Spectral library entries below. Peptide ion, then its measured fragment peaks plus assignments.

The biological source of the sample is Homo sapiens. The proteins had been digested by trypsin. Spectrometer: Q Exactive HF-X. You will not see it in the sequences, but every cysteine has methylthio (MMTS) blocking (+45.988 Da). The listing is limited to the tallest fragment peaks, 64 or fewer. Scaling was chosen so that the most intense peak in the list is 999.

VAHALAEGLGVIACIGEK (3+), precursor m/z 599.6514
> (102.056, 81) <Imm-E>
> (120.081, 191)
> (129.102, 297) <y1-H2O>
> (147.113, 162) <y1>
> (157.044, 92)
> (171.112, 164) <b2>
> (205.046, 90)
> (209.102, 80)
> (226.002, 104)
> (226.024, 126)
> (226.054, 999)
> (226.081, 192)
> (226.105, 159)
> (226.359, 132)
> (226.382, 118)
> (226.405, 196)
> (226.424, 213)
> (226.444, 201)
> (226.463, 165)
> (333.175, 185) <y3>
> (458.742, 113)
> (492.296, 166) <b5>
> (560.956, 96)
> (595.260, 177) <y5>
> (666.295, 496) <y6>
> (749.395, 252) <b8>
> (779.373, 453) <y7>
> (886.516, 112)
> (892.881, 105)
> (915.488, 159)
> (919.496, 353) <b10>
> (935.478, 196) <y9>
P(correct): 99%

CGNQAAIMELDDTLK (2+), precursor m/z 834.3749
> (147.112, 82) <y1>
> (227.377, 262)
> (227.402, 51)
> (243.107, 46) <int NQ>
> (260.196, 47) <y2>
> (321.068, 85) <b3>
> (338.095, 81)
> (361.242, 39) <y3>
> (373.473, 37)
> (425.174, 35)
> (432.098, 71) <b4-NH3>
> (449.127, 224) <b4>
> (476.271, 81) <y4>
> (486.112, 91)
> (503.140, 186) <b5-NH3>
> (520.164, 386) <b5>
> (557.146, 130)
> (574.177, 208) <b6-NH3>
> (576.188, 43)
> (591.199, 278) <b6>
> (591.299, 156) <y5>
> (598.255, 43)
> (636.789, 37)
> (659.264, 52)
> (670.225, 41)
> (687.256, 343) <b7-NH3>
> (704.266, 196)
> (704.387, 128) <y6>
> (705.283, 85)
> (818.294, 105) <b8-NH3>
> (825.366, 140) <precursor-H2O(2+)>
> (825.866, 348) <precursor-NH3(2+)>
> (916.499, 79)
> (947.350, 42) <b9-NH3>
> (964.469, 999) <y8>
> (1077.550, 545) <y9>
> (1148.586, 761) <y10>
> (1195.850, 40)
> (1219.619, 364) <y11>
> (1473.187, 47)
P(correct): 99%

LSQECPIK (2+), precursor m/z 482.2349
> (101.071, 217) <Imm-Q>
> (105.066, 96)
> (110.072, 166)
> (120.081, 270)
> (129.103, 523) <y1-H2O>
> (130.086, 410) <y1-NH3>
> (136.075, 159)
> (147.113, 718) <y1>
> (155.119, 128)
> (158.093, 125)
> (159.112, 191)
> (173.129, 463) <a2>
> (175.119, 423)
> (183.075, 111)
> (183.149, 506)
> (185.093, 95)
> (197.127, 89)
> (199.179, 143)
> (201.123, 126) <b2>
> (211.144, 208)
> (215.115, 168)
> (215.139, 258)
> (216.097, 234)
> (223.056, 104)
> (226.356, 999)
> (240.098, 98)
> (247.055, 88)
> (260.196, 189) <y2>
> (261.162, 87)
> (277.119, 105)
> (299.808, 88)
> (302.802, 191)
> (345.137, 111)
> (357.249, 833) <y3>
> (373.173, 91) <y6-H2O(2+)>
> (401.214, 174)
> (402.212, 237)
> (438.159, 139)
> (506.246, 463) <y4>
> (536.319, 105)
> (623.350, 144)
> (635.291, 185) <y5>
> (720.401, 180)
> (746.328, 271) <y6-NH3>
> (763.361, 157)
> (764.354, 99)
> (797.323, 119)
> (850.381, 474) <y7>
> (919.165, 104)
P(correct): 99%